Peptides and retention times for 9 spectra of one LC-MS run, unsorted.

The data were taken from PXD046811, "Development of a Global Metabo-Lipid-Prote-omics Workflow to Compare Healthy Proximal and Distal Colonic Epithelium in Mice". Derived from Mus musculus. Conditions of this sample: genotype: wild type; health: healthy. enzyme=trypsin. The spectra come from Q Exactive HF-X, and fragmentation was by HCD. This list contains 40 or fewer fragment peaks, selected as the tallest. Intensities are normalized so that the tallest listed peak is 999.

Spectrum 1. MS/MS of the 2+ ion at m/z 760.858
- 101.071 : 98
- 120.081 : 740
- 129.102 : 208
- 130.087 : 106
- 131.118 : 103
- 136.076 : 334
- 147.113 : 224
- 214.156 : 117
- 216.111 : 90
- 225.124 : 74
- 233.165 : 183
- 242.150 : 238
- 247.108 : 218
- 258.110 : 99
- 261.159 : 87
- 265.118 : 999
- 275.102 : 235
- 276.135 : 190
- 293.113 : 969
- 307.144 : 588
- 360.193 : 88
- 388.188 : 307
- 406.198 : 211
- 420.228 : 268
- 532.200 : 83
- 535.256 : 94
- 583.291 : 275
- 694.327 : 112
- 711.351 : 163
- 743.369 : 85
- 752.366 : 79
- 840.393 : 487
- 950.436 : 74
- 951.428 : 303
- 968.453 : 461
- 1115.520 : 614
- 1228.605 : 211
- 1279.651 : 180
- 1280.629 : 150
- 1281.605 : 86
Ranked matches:
#1 EYLFQEQYLC[+57.0215]K (confidence 0.99)
Fragment annotation:
101.071	immonium Q
120.081	immonium F
129.102	y1-H2O
130.087	y1-NH3
136.076	immonium Y
147.113	y1
233.165	int LF-CO
258.110	int QE
261.159	int LF
265.118	a2
275.102	b2-H2O
276.135	int FQ
293.113	b2
307.144	y2
388.188	b3-H2O
406.198	b3
420.228	y3
535.256	b4-H2O
583.291	y4
694.327	y5-NH3
711.351	y5
840.393	y6
950.436	y7-H2O
951.428	y7-NH3
968.453	y7
1115.520	y8
1228.605	y9
Recorded at 81.4 min

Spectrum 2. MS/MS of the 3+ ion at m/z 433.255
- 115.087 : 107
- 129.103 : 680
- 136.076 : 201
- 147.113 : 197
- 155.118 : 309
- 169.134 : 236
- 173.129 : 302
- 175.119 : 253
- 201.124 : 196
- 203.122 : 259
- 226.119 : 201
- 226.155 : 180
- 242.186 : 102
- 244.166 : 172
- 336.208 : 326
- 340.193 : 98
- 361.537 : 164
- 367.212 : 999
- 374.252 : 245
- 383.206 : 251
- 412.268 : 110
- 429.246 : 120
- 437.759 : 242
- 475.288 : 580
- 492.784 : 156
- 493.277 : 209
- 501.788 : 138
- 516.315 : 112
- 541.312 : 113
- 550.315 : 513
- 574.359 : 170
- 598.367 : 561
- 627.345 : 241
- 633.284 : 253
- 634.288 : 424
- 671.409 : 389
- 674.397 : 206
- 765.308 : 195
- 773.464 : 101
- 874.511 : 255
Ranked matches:
#1 LKAEGQPVGSALK (confidence 0.99)
Fragment annotation:
129.103	y1-H2O
147.113	y1
201.124	y4-NH3++
242.186	b2
336.208	y7++
475.288	y5
574.359	y6
627.345	b6
671.409	y7
Apparently also in the isolation window: LSPQTVNSVAKR, 3+, precursor 433.92. Ions: y1 175.119, y3 374.252, y6 674.397, y7 773.464, y8 874.511
Recorded at 40.7 min

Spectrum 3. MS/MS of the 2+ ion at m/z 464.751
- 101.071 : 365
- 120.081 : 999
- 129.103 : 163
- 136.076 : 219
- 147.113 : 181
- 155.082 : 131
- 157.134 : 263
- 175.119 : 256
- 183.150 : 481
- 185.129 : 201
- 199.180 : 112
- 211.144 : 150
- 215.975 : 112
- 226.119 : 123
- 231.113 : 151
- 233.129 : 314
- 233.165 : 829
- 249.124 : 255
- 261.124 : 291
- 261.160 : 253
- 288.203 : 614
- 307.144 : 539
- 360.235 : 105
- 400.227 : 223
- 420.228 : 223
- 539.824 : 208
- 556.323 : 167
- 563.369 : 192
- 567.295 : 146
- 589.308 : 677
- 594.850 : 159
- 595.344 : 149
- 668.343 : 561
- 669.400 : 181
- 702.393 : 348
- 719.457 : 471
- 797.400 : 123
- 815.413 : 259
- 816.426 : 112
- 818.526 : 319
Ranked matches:
#1 IFTFIC[+57.0215]K (confidence 0.99)
Fragment annotation:
120.081	immonium F
129.103	y1-H2O
147.113	y1
233.165	a2
261.160	b2
307.144	y2
420.228	y3
567.295	y4
668.343	y5
797.400	y6-H2O
815.413	y6
Recorded at 78.9 min

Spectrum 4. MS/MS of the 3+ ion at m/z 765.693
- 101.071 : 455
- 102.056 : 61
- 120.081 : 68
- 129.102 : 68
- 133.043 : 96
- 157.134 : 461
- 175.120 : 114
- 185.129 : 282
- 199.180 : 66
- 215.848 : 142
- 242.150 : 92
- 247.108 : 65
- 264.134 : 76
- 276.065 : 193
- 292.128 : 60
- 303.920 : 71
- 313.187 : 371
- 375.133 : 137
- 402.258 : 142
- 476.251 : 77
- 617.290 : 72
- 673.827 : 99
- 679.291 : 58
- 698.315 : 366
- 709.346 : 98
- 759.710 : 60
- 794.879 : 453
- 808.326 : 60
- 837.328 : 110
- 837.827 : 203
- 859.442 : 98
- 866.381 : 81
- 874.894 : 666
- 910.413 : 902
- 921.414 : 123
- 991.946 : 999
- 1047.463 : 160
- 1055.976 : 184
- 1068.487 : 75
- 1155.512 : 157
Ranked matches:
#1 ALQYAC[+57.0215]GNALVC[+57.0215]DNVEDARR (confidence 0.99)
Fragment annotation:
101.071	immonium Q
102.056	immonium E
133.043	immonium C(cam)
157.134	a2
175.120	y1
185.129	b2
242.150	int LQ
264.134	int QY-CO
276.065	int C[+57.0215]D
292.128	int QY
313.187	b3
375.133	int VC[+57.0215]D
402.258	y3
476.251	b4
617.290	y10++
673.827	y11++
709.346	y12++
794.879	y14++
859.442	y7
866.381	y15-NH3++
874.894	y15++
910.413	y16++
991.946	y17++
1047.463	y18-NH3++
1055.976	y18++
Recorded at 65.7 min

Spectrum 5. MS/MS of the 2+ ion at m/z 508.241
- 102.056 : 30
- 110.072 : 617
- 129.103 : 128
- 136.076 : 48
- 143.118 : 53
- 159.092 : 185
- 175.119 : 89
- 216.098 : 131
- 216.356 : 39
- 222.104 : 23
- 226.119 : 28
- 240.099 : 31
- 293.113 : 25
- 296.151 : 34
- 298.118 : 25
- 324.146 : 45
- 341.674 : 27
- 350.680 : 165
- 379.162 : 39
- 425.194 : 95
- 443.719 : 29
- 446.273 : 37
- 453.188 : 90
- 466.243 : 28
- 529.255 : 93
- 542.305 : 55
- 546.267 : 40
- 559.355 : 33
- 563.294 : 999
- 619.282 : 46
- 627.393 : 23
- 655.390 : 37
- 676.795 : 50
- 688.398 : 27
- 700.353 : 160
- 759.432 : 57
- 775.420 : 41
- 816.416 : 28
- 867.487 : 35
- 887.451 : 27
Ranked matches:
#1 [+42.0106]-SWHPQYR (confidence 0.99)
Fragment annotation:
102.056	a1
110.072	immonium H
136.076	immonium Y
159.092	immonium W
175.119	y1
226.119	int PQ
296.151	int WH-CO
298.118	b2-H2O
324.146	int WH
350.680	y5++
425.194	a3
443.719	y6++
453.188	b3
466.243	y3
546.267	y4-NH3
563.294	y4
700.353	y5
Apparently also in the isolation window: RIGTNLPLKPC[+57.0215]PR, 3+, precursor 507.96. Ions: y4 529.255, b5 542.305, b6 655.390, y7 867.487
Recorded at 50.1 min

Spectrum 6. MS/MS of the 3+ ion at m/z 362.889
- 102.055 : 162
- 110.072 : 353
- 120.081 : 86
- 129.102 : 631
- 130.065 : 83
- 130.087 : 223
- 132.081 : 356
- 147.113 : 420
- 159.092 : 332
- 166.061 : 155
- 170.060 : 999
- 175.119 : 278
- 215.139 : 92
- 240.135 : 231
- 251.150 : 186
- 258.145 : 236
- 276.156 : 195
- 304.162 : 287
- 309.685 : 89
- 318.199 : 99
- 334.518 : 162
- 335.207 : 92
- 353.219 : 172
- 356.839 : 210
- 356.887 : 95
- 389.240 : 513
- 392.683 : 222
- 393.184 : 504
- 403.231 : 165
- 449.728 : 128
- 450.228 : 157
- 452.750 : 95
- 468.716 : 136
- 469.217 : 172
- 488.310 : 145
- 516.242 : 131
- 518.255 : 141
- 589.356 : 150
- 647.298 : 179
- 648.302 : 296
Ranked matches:
#1 QKLQTVLEK (confidence 0.99)
Fragment annotation:
102.055	immonium E
129.102	y1-H2O
130.087	y1-NH3
147.113	y1
240.135	b2-NH3
258.145	y2-H2O
276.156	y2
353.219	b3-NH3
356.887	prec-H2O+++
389.240	y3
488.310	y4
589.356	y5
Recorded at 41.7 min

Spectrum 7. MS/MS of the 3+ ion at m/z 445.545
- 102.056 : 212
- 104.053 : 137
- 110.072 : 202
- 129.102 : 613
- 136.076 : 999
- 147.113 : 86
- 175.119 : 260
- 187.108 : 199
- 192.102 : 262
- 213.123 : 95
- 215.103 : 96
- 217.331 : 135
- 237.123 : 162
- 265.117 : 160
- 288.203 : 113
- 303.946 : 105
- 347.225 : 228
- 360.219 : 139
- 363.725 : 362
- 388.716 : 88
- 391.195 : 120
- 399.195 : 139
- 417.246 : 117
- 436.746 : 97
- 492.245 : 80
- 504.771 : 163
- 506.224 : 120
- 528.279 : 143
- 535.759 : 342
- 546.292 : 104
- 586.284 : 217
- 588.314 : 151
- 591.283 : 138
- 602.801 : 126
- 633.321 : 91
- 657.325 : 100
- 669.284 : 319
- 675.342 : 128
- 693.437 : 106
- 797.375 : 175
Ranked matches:
#1 YTSSVKYDSER (confidence 0.99)
Fragment annotation:
102.056	immonium E
136.076	immonium Y
175.119	y1
187.108	int SV
237.123	a2
265.117	b2
391.195	y3
399.195	y6++
492.245	y8++
506.224	y4
535.759	y9++
586.284	y10++
669.284	y5
797.375	y6
Recorded at 31.8 min

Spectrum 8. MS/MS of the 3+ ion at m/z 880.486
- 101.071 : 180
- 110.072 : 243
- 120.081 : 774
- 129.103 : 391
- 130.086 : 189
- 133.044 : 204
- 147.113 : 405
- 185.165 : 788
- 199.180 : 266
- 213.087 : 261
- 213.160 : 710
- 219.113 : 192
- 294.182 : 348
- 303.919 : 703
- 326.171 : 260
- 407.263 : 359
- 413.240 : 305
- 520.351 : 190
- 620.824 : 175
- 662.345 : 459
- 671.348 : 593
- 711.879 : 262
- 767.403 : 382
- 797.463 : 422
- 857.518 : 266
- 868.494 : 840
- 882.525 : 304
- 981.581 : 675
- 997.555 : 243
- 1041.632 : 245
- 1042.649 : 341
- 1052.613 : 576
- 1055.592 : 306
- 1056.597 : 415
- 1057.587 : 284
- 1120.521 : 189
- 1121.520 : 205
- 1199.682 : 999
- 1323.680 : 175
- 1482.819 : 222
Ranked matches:
#1 IVEAVKELDQDTVFALANYILFK (confidence 0.99)
Fragment annotation:
101.071	immonium Q
120.081	immonium F
129.103	y1-H2O
130.086	y1-NH3
147.113	y1
185.165	a2
213.160	b2
219.113	int FA
294.182	y2
407.263	y3
413.240	b4
520.351	y4
620.824	b11++
662.345	b12-H2O++
671.348	b12++
711.879	b13-H2O++
797.463	y6
868.494	y7
882.525	b8
981.581	y8
997.555	b9
1052.613	y9
1199.682	y10
1323.680	b12-H2O
Recorded at 129.2 min

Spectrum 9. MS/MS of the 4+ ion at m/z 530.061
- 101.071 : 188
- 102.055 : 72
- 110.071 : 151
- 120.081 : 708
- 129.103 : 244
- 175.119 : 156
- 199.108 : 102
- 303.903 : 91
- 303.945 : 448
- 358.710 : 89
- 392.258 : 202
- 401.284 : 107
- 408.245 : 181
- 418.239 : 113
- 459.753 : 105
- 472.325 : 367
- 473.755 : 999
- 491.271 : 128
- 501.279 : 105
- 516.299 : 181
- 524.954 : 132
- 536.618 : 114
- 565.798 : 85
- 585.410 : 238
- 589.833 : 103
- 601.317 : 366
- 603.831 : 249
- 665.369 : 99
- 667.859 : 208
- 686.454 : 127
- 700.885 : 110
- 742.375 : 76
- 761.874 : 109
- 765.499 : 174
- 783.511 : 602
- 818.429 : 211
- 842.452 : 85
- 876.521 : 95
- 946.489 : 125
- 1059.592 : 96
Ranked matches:
#1 HGRLPWAQLFQPTIALLR (confidence 0.99)
Fragment annotation:
101.071	immonium Q
110.071	immonium H
120.081	immonium F
175.119	y1
199.108	int PT
392.258	y7++
401.284	y3
472.325	y4
473.755	b8++
585.410	y5
603.831	b10++
667.859	b11++
686.454	y6
765.499	y7-H2O
783.511	y7
818.429	b7
946.489	b8
1059.592	b9
Recorded at 111.3 min